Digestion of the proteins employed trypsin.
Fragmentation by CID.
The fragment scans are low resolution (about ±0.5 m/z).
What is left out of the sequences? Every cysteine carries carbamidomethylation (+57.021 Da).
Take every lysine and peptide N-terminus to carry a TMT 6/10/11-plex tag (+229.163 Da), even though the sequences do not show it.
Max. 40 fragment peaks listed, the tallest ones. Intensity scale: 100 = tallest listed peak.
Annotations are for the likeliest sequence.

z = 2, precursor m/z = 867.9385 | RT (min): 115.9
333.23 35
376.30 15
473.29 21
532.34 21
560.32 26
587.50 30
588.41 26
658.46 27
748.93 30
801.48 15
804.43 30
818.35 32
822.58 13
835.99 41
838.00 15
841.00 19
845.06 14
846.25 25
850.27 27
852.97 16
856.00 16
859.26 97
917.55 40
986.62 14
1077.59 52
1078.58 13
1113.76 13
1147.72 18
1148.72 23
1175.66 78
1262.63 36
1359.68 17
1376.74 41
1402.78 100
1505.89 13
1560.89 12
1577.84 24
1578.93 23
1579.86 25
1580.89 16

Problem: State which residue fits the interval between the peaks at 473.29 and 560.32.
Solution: Between the peaks lies a gap of 87.03, matching serine (S), for which the residue mass is 87.03.

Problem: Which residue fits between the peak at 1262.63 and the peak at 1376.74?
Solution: The residue mass of asparagine (N) is 114.04, which matches the gap of 114.11.

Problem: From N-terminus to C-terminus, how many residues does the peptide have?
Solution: 13 amino acid residues.

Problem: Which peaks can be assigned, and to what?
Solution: [(333.23, "y3 +ASR"), (658.46, "y6 +PLD"), (818.35, "y7 +C"), (1078.58, "y9 +FL"), (1175.66, "y10 +P"), (1262.63, "y11 +S"), (1376.74, "y12 +N"), (473.29, "b2 +EN"), (560.32, "b3 +S"), (804.43, "b5 +PF"), (917.55, "b6 +L"), (1077.59, "b7 +C"), (1402.78, "b10 +PLD"), (1560.89, "b12 +AS"), (801.48, "y7-NH3"), (1359.68, "y12-NH3"), (532.34, "a3"), (859.26, "precursor-H2O^2")]

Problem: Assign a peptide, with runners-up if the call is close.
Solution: ENSPFLCPLDASR
Confidence in the match: 99%

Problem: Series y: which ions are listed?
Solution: y3, y6, y7, y9, y10, y11 and y12.

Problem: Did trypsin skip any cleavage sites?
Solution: None were missed.

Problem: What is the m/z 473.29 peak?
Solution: The peak at m/z 473.29 belongs to b2, i.e. the first 2 residues (EN), charge 1+.